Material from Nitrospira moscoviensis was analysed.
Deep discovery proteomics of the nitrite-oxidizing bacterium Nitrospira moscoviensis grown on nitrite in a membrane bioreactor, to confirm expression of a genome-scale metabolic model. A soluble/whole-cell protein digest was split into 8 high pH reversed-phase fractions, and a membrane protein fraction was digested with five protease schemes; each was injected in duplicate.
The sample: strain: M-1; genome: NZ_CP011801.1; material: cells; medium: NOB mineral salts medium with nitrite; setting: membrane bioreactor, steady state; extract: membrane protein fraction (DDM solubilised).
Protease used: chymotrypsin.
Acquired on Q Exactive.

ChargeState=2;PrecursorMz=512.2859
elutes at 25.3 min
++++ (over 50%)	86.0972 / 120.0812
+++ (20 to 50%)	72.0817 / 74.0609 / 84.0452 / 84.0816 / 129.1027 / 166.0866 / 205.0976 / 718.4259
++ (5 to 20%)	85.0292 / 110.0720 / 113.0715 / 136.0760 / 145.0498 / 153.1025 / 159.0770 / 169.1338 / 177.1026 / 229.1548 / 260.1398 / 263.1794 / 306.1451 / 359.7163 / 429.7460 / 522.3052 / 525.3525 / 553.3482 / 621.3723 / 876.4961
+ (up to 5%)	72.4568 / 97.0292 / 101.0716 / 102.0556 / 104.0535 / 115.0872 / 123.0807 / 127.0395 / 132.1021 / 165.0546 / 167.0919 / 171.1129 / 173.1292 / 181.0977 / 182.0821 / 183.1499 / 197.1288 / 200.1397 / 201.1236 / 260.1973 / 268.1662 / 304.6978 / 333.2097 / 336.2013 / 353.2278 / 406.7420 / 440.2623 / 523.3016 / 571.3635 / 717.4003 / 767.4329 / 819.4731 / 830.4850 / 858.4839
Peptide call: FGTPVRSIF
Match probability: 99%
Error: +2.3 ppm; Explained intensity: 64%; Backbone bonds with an ion: 6 of 8; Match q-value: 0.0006; Protein: Putative Vitamin B12 transporter BtuB (NITMOv2_1830, A0A0K2GBC1); Residues: 659-667; Species: Nitrospira moscoviensis; Observed mass: 1022.557 Da
Identified fragments: 120.0812 F immonium | 86.0972 L/I immonium | 718.4259 y6 | 166.0866 y1 | 205.0976 b2 | 72.0817 V immonium | 74.0609 T immonium | 359.7163 y6^2 | 177.1026 a2 | 621.3723 y5 | 159.0770 int GT | 876.4961 y8 | 169.1338 int PV-CO | 429.7460 b8^2 | 306.1451 b3 | 522.3052 y4 | 553.3482 int PVRSI | 353.2278 int PVR | 858.4839 b8 | 173.1292 int SI-CO | 197.1288 int PV | 819.4731 y7 | 167.0919 y1+i | 830.4850 a8 | 440.2623 int PVRS | 201.1236 int SI